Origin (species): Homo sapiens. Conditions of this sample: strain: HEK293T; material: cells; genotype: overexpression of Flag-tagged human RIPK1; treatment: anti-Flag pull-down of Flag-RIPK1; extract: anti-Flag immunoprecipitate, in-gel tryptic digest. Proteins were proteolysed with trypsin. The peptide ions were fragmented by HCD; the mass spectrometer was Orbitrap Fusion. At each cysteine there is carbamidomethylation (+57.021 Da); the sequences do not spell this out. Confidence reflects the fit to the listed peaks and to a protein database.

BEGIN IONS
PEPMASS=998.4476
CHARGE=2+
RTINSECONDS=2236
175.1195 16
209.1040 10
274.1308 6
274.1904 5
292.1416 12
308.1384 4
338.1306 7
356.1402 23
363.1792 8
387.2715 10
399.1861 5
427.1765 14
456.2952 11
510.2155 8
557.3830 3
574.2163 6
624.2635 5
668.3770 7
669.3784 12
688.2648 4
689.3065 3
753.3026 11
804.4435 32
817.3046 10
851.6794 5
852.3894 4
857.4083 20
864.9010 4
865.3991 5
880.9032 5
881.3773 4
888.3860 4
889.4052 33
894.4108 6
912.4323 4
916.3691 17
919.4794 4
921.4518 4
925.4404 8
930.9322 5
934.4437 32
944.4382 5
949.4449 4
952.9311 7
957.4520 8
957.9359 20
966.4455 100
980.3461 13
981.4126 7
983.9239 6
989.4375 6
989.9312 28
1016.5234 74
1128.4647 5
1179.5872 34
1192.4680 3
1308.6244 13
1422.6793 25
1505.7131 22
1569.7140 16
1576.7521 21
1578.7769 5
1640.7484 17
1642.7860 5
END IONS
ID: M[Oxidation]AHAM[Oxidation]NEYPDSCAVLVR
Assignment confidence: 99%
Formula: C82H130N24O28S3 | Calculated monoisotopic mass: 1994.8649 Da | Error: +7.9 ppm | Cleavages seen: 13 of 16 | From protein: Methylthioribulose-1-phosphate dehydratase (APIP, Q96GX9) | Position in protein: 177-193 | Taxon: Homo sapiens | Measured neutral mass: 1994.881 Da
Annotated peaks: 175.1195 is y1, 209.1040 is int. AH, 274.1904 is y2, 292.1416 is b3-64, 338.1306 is b3-18, 356.1402 is b3, 363.1792 is b4-64, 387.2715 is y3, 399.1861 is a4, 427.1765 is b4, 510.2155 is b5-64, 557.3830 is y5, 574.2163 is b5, 688.2648 is b6, 753.3026 is b7-64, 804.4435 is y7, 817.3046 is b7, 857.4083 is y15-64^2+, 880.9032 is y15-17^2+, 889.4052 is y15^2+, 916.3691 is b8-64, 919.4794 is y8, 966.4455 is precursor-64^2+, 980.3461 is b8, 989.4375 is precursor-18^2+, 989.9312 is precursor-17^2+, 1016.5234 is y9, 1179.5872 is y10, 1308.6244 is y11, 1422.6793 is y12, 1505.7131 is y13-64, 1569.7140 is y13, 1576.7521 is y14-64, 1640.7484 is y14